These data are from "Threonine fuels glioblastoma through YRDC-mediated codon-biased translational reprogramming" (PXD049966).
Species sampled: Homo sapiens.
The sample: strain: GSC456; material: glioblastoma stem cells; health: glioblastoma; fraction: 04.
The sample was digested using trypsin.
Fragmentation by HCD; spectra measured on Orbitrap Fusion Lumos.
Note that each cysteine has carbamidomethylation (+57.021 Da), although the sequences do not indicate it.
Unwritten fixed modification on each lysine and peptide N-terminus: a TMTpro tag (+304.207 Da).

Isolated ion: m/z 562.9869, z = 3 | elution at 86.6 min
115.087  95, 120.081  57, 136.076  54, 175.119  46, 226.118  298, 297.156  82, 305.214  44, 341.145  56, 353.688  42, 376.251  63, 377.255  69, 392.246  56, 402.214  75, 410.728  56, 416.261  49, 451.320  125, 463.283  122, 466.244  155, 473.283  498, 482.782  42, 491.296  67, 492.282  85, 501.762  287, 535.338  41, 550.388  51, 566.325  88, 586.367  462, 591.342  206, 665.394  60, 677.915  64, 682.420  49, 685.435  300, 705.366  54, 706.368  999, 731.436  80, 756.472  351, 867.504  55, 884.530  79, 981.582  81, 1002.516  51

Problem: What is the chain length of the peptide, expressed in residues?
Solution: The peptide is 14 residues long.

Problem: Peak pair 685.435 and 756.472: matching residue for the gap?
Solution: Gap 71.037: alanine (A), residue mass 71.037.

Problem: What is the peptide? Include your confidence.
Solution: SAQDPQAVLGALGR
Posterior probability: 0.99

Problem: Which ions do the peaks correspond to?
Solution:
y1	175.119
internal PQ	226.118
internal PQA	297.156
intact tag	305.214
internal QDP	341.145
b1	392.246
y4	416.261
b2	463.283
y5	473.283
y10-NH3^2+	482.782
y10^2+	491.296
internal PQAVLG	566.325
y6	586.367
b3	591.342
y7	685.435
b4	706.368
y8	756.472
y9-NH3	867.504
y9	884.530
y10	981.582
b7	1002.516

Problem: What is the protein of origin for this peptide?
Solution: Valine--tRNA ligase (VARS1, P26640), residues 124 to 137.

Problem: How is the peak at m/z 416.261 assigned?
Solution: Identity of m/z 416.261: y4 - the last 4 residues (ALGR), charge 1+.